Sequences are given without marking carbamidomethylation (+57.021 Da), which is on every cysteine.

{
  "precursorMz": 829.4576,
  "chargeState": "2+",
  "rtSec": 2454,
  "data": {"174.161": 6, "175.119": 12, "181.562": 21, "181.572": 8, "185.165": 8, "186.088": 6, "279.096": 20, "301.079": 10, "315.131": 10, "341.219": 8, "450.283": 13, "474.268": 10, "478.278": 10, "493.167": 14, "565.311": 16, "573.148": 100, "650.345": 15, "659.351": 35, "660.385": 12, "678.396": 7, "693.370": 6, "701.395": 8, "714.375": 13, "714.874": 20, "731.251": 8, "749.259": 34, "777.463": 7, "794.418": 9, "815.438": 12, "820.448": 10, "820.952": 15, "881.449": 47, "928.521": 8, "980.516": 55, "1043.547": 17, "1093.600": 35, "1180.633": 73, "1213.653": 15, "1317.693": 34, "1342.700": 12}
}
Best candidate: VLQHSIVSTK(ac)FNSR (prob. 0.99)
Modifications: acetylation on K10
Chemical formula: C73H120N22O22
Monoisotopic mass: 1656.8948 Da
Intensity explained: 60%
Source protein: Phosphatidylinositol-3-phosphatase SAC1 (SAC1, P32368)
Neutral mass: 1656.901 Da
Order not fixed by the main ion series: V1-Q3, K10-S13
What each peak is: y1 at 175.119 | y5 at 693.370 | y6 at 794.418 | y7 at 881.449 | y8 at 980.516 | y9 at 1093.600 | y10 at 1180.633 | y11 at 1317.693 | y11^2 at 659.351 | b3 at 341.219 | b4 at 478.278 | b5 at 565.311 | b6 at 678.396 | b7 at 777.463 | y11-18^2 at 650.345 | y12-18^2 at 714.375 | b6-18 at 660.385 | b9-18^2 at 474.268 | a2 at 185.165 | a4 at 450.283 | parent-18^2 at 820.448 | y12-18^2 M+1 at 714.874 | parent-18^2 M+1 at 820.952

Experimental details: The biological source of the sample is Saccharomyces cerevisiae. Sample details: material: cells; medium: medium lacking leucine and uracil. Proteins were proteolysed with trypsin. The instrument was Orbitrap Eclipse, and the fragmentation method was HCD.